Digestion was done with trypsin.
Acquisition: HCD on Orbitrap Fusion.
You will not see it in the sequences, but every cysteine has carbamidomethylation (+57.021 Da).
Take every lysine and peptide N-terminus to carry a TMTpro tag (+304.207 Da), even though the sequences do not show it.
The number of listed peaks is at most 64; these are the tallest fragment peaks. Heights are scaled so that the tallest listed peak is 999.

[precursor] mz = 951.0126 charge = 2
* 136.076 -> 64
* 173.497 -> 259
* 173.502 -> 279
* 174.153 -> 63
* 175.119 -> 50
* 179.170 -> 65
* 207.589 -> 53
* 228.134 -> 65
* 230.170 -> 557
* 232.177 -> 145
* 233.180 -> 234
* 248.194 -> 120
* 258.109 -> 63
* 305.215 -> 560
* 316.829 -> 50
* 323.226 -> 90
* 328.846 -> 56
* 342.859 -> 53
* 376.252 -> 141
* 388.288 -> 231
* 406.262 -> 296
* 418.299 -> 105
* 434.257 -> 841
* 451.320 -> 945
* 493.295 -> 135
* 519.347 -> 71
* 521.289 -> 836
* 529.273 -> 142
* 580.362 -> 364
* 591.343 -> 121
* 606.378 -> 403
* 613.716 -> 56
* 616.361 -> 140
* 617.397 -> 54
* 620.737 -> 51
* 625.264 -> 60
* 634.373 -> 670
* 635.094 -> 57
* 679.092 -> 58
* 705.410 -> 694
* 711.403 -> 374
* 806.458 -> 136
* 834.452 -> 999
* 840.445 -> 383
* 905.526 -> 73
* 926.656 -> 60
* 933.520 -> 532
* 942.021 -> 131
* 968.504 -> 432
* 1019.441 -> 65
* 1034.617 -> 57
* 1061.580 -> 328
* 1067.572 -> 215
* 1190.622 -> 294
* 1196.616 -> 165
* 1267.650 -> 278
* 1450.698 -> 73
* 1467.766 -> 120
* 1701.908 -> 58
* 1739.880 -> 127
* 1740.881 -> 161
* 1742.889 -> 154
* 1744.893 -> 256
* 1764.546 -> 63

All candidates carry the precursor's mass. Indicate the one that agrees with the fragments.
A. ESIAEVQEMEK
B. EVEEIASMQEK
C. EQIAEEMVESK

A, peptide ESIAEVQEMEK. Matching the b and y ions to the spectrum gives 18 for A, 5 for B and 4 for C.

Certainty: firm, 99%
Explained peaks:
228.134 → int VQ
258.109 → int QE
305.215 → cleaved tag
406.262 → a1
434.257 → b1
451.320 → y1
493.295 → a2
521.289 → b2
580.362 → y2
606.378 → a3
616.361 → b3-H2O
634.373 → b3
705.410 → b4
711.403 → y3
806.458 → a5
834.452 → b5
840.445 → y4
905.526 → a6
933.520 → b6
968.504 → y5
1061.580 → b7
1067.572 → y6
1190.622 → b8
1196.616 → y7
1267.650 → y8
1450.698 → b10
1467.766 → y10